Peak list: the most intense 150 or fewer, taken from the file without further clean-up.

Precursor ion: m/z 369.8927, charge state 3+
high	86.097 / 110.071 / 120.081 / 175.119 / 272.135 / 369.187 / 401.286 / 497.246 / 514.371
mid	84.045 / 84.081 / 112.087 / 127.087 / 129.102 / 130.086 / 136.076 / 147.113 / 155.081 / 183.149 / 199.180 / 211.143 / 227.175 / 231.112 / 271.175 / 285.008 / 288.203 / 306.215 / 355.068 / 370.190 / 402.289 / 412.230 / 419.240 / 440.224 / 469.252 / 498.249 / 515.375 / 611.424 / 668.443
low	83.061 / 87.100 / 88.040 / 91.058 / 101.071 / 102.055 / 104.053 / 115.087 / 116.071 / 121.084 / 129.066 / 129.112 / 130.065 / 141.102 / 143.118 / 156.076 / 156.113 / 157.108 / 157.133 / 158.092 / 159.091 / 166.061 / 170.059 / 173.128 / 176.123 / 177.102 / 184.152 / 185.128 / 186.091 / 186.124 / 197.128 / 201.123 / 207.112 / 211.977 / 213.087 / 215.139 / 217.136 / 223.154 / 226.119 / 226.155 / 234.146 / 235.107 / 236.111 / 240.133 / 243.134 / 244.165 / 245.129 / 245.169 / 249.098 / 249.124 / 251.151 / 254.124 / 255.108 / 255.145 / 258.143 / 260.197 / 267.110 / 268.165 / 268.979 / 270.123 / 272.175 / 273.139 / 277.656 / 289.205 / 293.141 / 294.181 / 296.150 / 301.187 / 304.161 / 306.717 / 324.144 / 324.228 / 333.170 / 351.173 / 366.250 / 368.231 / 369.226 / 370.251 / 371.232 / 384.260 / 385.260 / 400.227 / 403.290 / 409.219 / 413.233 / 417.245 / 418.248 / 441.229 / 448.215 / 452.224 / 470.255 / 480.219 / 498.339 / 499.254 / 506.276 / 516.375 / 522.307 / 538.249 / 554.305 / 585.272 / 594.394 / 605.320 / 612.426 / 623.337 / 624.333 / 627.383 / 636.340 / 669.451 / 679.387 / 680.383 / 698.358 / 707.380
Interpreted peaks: 497.25 b5, 86.10 immonium L/I, 401.29 y3, 514.37 y4, 175.12 y1, 272.14 b2, 288.20 y2, 498.25 b5 isotope, 183.15 int(PL-CO), 611.42 y5, 515.38 y4 isotope, 412.23 a4, 469.25 a5, 668.44 y6, 402.29 y3 isotope, 306.22 y5++, 440.22 b4, 271.18 y2-NH3, 127.09 int(GP-CO), 155.08 int(GP), 199.18 int(LL-CO), 112.09 immonium R-NH3, 211.14 int(PL), 227.18 int(LL), 158.09 y1-NH3, 612.43 y5 isotope, 306.72 y5++ isotope, 679.39 a7, 669.45 y6 isotope, 249.12 b5++, 255.11 b2-NH3, 273.14 b2 isotope, 268.17 int(GPL), 87.10 immonium L/I isotope, 384.26 y3-NH3, 441.23 b4 isotope, 157.11 y1-H2O, 470.26 a5 isotope, 101.07 int(AG-CO), 324.23 int(PLL), 413.23 a4 isotope, 707.38 b7, 499.25 b5 2nd isotope, 88.04 immonium D, 226.12 int(PAG), 403.29 y3 2nd isotope, 289.21 y2 isotope, 213.09 int(DP), 129.07 int(AG), 184.15 int(PL-CO) isotope, 480.22 b5-NH3, 516.38 y4 2nd isotope, 254.12 b2-H2O, 594.39 y5-NH3, 176.12 y1 isotope, 351.17 b3-H2O, 129.11 a1
Rank 1: RDPAGPLLLR
Confidence: near certain, 99%
Formula: C49H86N16O13
Precursor error: +0.2 ppm
Intensity explained: 62%
Order not shown by the fragments: R1-D2, P3-A4

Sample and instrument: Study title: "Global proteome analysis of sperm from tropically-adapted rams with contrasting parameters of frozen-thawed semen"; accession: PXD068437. Sample origin: Ovis aries. Label-free shotgun proteomics of sperm from tropically adapted hair rams classified as high or low semen freezability based on the loss of post-thaw motility. Each ram contributed two pooled sperm samples, from odd- and even-numbered collection days, each run in technical duplicate. The aim was to find proteins linked to sperm cryotolerance. Experimental condition: strain: hair sheep. The protease here was trypsin. Spectra were acquired on Q Exactive Plus.